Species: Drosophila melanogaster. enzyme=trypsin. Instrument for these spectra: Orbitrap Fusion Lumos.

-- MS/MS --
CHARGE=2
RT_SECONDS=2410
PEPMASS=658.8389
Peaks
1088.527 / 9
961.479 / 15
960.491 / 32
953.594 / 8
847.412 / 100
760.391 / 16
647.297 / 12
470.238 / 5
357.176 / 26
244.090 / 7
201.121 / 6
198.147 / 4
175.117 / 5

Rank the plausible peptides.
IDQISIEEVDR
Confidence: 99%

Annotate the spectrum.
y1 at 175.117 | y5 at 647.297 | y6 at 760.391 | y7 at 847.412 | y8 at 960.491 | b3 at 357.176 | a2 at 201.121 | DQ internal at 244.090

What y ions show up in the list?
y1, y5, y6, y7 and y8.

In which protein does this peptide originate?
AT06125p (Dmel\CG6195, Q9VDV2), residues 247 to 257.